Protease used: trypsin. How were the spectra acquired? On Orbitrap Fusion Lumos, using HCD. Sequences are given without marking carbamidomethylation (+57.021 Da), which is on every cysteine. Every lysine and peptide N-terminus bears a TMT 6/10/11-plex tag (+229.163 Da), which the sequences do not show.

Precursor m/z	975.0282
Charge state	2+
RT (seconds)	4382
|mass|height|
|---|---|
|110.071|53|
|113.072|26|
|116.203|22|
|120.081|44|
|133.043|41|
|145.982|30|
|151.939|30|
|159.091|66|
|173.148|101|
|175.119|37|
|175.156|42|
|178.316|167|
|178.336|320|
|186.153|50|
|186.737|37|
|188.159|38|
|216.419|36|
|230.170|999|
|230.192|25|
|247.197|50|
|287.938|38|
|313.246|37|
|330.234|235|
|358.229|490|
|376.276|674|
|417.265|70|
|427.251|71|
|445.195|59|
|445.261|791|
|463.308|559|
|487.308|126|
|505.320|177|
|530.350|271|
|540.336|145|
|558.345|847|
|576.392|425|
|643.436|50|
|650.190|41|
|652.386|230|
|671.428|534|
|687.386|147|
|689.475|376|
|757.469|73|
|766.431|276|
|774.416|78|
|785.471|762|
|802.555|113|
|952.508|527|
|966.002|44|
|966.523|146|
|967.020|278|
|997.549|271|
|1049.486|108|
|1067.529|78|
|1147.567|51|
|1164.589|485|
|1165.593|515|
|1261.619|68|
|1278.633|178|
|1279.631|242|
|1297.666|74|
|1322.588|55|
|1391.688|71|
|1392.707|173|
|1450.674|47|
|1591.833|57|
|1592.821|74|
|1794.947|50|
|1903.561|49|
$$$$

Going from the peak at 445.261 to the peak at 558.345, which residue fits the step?
The difference is 113.084, which corresponds to leucine or isoleucine (L/I), residue mass 113.084.

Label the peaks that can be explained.
376.276 y(1) +K, 505.320 y(2) +E, 652.386 y(3) +F, 766.431 y(4) +N, 952.508 y(5) +W, 1067.529 y(6) +D, 1164.589 y(7) +P, 1278.633 y(8) +N, 1591.833 y(11) +SII, 358.229 b(1) +Q, 445.261 b(2) +S, 558.345 b(3) +I, 671.428 b(4) +I, 785.471 b(5) +N, 997.549 b(7) +PD, 1297.666 b(9) +WN, 487.308 y(2)-H2O, 1147.567 y(7)-NH3, 427.251 b(2)-H2O, 540.336 b(3)-H2O, 330.234 a(1), 417.265 a(2), 530.350 a(3), 643.436 a(4), 966.523 precursor-NH3^2, 120.081 imm. F, 159.091 imm. W, 230.170 intact tag, 967.020 precursor-NH3^2+i, 1165.593 y(7)+i, 1279.631 y(8)+i

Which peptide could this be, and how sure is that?
QSIINPDWNFEK
Estimated confidence: firm, 99%

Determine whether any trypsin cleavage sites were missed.
None were missed.

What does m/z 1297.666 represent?
m/z 1297.666 is due to b(9), that is, the first 9 residues (QSIINPDWN), charge 1+.